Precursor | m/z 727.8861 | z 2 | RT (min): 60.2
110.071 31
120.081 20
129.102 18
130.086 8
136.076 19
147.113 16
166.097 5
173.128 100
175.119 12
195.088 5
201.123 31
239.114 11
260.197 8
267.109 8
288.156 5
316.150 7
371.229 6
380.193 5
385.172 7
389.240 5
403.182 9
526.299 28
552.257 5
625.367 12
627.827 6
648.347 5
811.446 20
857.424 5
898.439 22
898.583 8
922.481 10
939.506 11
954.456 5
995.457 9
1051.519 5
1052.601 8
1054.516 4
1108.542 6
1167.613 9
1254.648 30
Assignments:
| m/z | ion |
|---|---|
| 147.113 | y1 |
| 260.197 | y2 |
| 389.240 | y3 |
| 526.299 | y4 |
| 625.367 | y5 |
| 811.446 | y6 |
| 939.506 | y7 |
| 1167.613 | y9 |
| 1254.648 | y10 |
| 627.827 | y10²⁺ |
| 201.123 | b2 |
| 288.156 | b3 |
| 403.182 | b4 |
| 129.102 | y1-H2O |
| 130.086 | y1-NH3 |
| 371.229 | y3-H2O |
| 922.481 | y7-NH3 |
| 385.172 | b4-H2O |
| 173.128 | a2 |
| 239.114 | int. HE-CO |
| 267.109 | int. HE |
| 316.150 | int. ISD |
| 380.193 | int. HEI |
| 552.257 | int. WVHE |
| 110.071 | imm. H |
Best candidate: SISDLQWVHEIK
Assignment confidence: very strong
Competing matches: none
Elemental formula: C66H103N17O20
Calculated mass: 1453.7565 Da
Error: +0.8 ppm
Bond coverage: 10 of 11

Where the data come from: Digestion of the proteins employed trypsin. Instrument used: Orbitrap Exploris 480. Fragmentation used: HCD.